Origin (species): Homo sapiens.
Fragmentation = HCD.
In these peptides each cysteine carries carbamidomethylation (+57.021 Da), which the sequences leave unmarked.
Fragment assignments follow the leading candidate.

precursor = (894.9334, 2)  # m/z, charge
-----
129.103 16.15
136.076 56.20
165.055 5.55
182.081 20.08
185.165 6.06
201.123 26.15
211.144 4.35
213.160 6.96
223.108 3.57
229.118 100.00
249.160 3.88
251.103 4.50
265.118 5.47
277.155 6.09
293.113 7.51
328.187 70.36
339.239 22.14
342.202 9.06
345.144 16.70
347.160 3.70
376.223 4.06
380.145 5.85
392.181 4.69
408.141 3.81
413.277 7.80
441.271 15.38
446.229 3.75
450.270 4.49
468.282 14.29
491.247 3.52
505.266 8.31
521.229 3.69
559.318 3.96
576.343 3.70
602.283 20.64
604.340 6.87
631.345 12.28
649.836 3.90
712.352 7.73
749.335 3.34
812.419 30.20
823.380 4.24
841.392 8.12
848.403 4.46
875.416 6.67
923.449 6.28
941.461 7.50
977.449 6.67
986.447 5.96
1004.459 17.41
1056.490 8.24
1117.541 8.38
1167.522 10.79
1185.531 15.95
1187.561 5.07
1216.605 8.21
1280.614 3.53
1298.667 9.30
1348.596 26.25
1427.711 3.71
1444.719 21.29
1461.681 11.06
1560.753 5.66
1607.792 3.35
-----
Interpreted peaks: 182.081 -> y1+ | 345.144 -> y2+ | 602.283 -> y4+ | 812.419 -> y6+ | 941.461 -> y7+ | 1056.490 -> y8+ | 1185.531 -> y9+ | 1348.596 -> y10+ | 1461.681 -> y11+ | 1560.753 -> y12+ | 229.118 -> b2+ | 328.187 -> b3+ | 441.271 -> b4+ | 604.340 -> b5+ | 848.403 -> b7+ | 977.449 -> b8+ | 1444.719 -> b12+ | 1607.792 -> b13+ | 923.449 -> y7-H2O+ | 1167.522 -> y9-H2O+ | 649.836 -> b11-NH3++ | 201.123 -> a2+ | 413.277 -> a4+ | 576.343 -> a5+ | 185.165 -> internal VL-CO | 211.144 -> internal PL | 213.160 -> internal VL | 249.160 -> internal LY-CO | 265.118 -> internal YE-CO | 277.155 -> internal LY | 293.113 -> internal YE | 339.239 -> internal PLK | 342.202 -> internal EVL | 376.223 -> internal VLY | 408.141 -> internal YED | 468.282 -> internal EPLK | 505.266 -> internal EVLY | 631.345 -> internal PLKEY | 136.076 -> immonium Y
Sequence: VEVLYEDEPLKEYY
Confidence: near certain
Lower-ranked matches: none
Mods: none
Calculated mass: 1787.8505 Da
Precursor error: +0.9 ppm
Organism: Homo sapiens
Measured neutral mass: 1787.852 Da
Order taken from the database: V1-E2, P9-L10, K11-E12